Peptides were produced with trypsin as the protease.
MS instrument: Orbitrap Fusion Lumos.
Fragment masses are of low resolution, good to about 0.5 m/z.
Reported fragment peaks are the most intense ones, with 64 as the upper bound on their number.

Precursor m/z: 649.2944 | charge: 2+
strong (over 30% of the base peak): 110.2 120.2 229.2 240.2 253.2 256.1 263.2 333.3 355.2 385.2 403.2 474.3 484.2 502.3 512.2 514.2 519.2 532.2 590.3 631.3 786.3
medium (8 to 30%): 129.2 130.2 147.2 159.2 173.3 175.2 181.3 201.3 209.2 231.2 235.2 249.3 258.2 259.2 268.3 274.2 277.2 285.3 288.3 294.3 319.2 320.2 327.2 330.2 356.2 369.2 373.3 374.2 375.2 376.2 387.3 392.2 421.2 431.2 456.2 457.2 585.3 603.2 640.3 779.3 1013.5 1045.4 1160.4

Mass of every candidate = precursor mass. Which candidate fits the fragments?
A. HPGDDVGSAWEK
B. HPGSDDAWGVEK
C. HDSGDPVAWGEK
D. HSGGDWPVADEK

Answer C: HDSGDPVAWGEK. b and y ions matched: 5 for A, 7 for B, 10 for C and 6 for D.

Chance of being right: 99%
Peak labels:
b2	253.2
b5	512.2
y7	786.3
y4	519.2
y3	333.3
a5	484.2
y5	590.3
immonium W	159.2
y2-NH3	259.2
y1	147.2
y10	1045.4
y1-H2O	129.2
precursor-H2O²⁺	640.3
b8	779.3
y2-H2O	258.2
b2-H2O	235.2
y11	1160.4
a4	369.2